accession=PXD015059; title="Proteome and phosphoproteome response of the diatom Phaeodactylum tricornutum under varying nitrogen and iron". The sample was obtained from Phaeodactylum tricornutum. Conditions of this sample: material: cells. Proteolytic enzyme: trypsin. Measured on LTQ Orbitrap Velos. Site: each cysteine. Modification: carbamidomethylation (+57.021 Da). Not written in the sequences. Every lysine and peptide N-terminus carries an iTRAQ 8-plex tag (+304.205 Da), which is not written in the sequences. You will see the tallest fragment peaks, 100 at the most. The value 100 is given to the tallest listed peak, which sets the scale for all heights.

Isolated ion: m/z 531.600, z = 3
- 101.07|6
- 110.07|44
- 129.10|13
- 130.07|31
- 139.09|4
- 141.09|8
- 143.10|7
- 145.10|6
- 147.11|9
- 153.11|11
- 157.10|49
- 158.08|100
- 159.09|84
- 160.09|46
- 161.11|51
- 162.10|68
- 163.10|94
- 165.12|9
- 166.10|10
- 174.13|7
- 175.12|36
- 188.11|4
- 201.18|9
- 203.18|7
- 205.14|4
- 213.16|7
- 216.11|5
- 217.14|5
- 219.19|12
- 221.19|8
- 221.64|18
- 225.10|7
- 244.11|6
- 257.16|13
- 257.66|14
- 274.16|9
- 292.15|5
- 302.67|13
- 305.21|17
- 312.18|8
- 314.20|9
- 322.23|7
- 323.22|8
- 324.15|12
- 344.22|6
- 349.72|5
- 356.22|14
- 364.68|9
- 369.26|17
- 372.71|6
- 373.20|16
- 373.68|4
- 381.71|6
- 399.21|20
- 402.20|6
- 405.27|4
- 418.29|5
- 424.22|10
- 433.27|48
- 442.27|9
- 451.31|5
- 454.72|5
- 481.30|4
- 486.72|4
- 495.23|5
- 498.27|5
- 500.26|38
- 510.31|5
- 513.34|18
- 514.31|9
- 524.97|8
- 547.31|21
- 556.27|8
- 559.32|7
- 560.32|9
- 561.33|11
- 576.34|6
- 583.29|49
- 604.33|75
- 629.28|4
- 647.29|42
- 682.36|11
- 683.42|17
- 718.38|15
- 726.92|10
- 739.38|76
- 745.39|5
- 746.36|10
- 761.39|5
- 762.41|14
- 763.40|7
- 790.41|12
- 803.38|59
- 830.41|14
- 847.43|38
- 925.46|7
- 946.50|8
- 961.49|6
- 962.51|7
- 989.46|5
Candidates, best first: {"QNGWGVM[+15.9949]TSHR": "99%"}
Mods: oxidation on M7
Calculated monoisotopic mass: 1591.7832 Da
Cleavages seen: 10 of 10
Stretches of unproven order: none
Peak assignments: {"y1": 175.12, "y2": 312.18, "y3": 399.21, "y4": 500.26, "y5": 647.29, "y5^2+": 324.15, "y6": 746.36, "y6^2+": 373.68, "y7": 803.38, "y7^2+": 402.20, "y8": 989.46, "y8^2+": 495.23, "b1": 433.27, "b2": 547.31, "b3": 604.33, "b4": 790.41, "b5": 847.43, "b6": 946.50, "y5-CH4SO": 583.29, "y5-H2O": 629.28, "y5-CH4SO^2+": 292.15, "y6-CH4SO": 682.36, "y6-H2O^2+": 364.68, "y7-CH4SO": 739.38, "y8-CH4SO": 925.46, "y8-NH3^2+": 486.72, "b5-NH3": 830.41, "a1": 405.27, "a3": 576.34, "immonium Q": 101.07, "immonium H": 110.07, "immonium W": 159.09, "tag ion": 305.21}